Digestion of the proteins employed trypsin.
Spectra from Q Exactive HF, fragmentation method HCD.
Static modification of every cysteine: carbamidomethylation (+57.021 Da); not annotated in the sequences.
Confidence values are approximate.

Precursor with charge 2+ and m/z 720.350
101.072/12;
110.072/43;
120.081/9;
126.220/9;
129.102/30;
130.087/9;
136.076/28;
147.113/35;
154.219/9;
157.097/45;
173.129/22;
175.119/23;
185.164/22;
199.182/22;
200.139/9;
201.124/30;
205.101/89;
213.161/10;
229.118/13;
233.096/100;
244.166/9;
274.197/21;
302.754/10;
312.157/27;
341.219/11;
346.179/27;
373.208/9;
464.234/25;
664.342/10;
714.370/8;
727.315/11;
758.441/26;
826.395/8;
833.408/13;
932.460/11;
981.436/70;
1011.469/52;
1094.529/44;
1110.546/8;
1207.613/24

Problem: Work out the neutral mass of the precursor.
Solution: 1438.685 Da. Working: subtract the proton mass 1.00728 from the m/z, then multiply by 2.

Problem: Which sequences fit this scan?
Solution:
1. TMLISDDSITTDK [99%]

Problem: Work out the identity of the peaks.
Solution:
129.102	y1-18
130.087	y1-17
147.113	y1
173.129	int(IS-28)
201.124	int(IS)
205.101	a2
233.096	b2
346.179	b3
464.234	y4
664.342	y6
981.436	y9
1094.529	y10
1207.613	y11

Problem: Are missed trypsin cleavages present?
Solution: Missed sites: 0.

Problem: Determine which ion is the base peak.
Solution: Peak m/z 233.096 -> b2: the first 2 residues (TM), charge 1+.